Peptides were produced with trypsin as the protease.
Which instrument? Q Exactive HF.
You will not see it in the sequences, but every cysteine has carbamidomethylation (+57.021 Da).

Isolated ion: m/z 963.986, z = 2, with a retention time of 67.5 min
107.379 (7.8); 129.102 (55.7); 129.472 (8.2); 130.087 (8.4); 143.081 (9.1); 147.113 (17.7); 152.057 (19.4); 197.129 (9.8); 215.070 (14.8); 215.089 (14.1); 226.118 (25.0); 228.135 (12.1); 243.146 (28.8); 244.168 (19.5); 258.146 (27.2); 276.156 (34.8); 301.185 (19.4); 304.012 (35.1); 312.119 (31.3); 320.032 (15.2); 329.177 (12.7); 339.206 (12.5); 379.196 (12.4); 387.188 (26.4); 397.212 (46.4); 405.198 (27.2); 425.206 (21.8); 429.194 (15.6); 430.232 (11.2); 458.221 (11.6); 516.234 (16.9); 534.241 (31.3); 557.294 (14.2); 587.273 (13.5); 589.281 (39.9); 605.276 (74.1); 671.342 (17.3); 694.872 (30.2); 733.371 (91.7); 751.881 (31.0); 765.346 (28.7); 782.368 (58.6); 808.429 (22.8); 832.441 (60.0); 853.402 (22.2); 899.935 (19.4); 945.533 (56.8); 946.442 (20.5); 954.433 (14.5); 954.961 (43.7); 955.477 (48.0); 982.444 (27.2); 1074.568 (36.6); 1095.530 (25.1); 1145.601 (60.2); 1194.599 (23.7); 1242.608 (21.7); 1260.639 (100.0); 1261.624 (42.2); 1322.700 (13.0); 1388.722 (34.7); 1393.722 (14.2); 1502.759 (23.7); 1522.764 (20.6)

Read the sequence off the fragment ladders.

A precursor at m/z 963.986 with charge 2+ means a neutral mass of 1925.957 Da.

y ladder, starting at 19.018 for water plus a proton, read from the C-terminus:
y1 147.113: +128.095 = K
y2 276.156: +129.043 = E
y3 405.198: +129.042 = E
y4 534.241: +129.043 = E
y5 605.276: +71.035 = A
y6 733.371: +128.095 = K
y7 832.441: +99.070 = V
y8 945.533: +113.092 = L/I
y9 1074.568: +129.035 = E
y10 1145.601: +71.033 = A
y11 1260.639: +115.038 = D
y12 1388.722: +128.083 = K
y13 1502.759: +114.037 = N
Subtracting the last y ion from MH+: 424.21 = unidentified residues

b ladder (N-terminus first), start = proton (1.007):
b? 312.119: +311.112 = unidentified residues
b? 425.206: +113.087 = L/I
b? 782.368: +357.162 = unidentified residues
b? 853.402: +71.034 = A
b? 982.444: +129.042 = E
b? 1095.530: +113.086 = L/I
b? 1194.599: +99.069 = V
b? 1322.700: +128.101 = K
b? 1393.722: +71.022 = A
b? 1522.764: +129.042 = E
Last b ion to MH+ minus water: 386.19 = unidentified residues

These steps get as far as {311.112}LNKDAELVKAEEEK, leaving the gaps open. L = Leu or Ile.

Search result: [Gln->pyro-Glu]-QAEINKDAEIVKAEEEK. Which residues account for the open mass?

311.112: [Gln->pyro-Glu]-QAE, 311.112 by calculation
Calculated mass 1925.958 Da; observed 1925.957 Da.

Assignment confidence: high
Identified fragments:
y1-H2O: 129.102
y1-NH3: 130.087
y1: 147.113
int IN: 228.135
int NK: 243.146
y2-H2O: 258.146
y2: 276.156
b3: 312.119
y3-H2O: 387.188
y3: 405.198
b4: 425.206
int KAEE: 458.221
y4-H2O: 516.234
y4: 534.241
y5-H2O: 587.273
b11-NH3²⁺: 589.281
y5: 605.276
y12²⁺: 694.872
y6: 733.371
y13²⁺: 751.881
b7-NH3: 765.346
b7: 782.368
y14²⁺: 808.429
y7: 832.441
b8: 853.402
y8: 945.533
precursor-NH3²⁺: 955.477
b9: 982.444
y9: 1074.568
b10: 1095.530
y10: 1145.601
b11: 1194.599
y11-H2O: 1242.608
y11: 1260.639
b12: 1322.700
y12: 1388.722
b13: 1393.722
y13: 1502.759
b14: 1522.764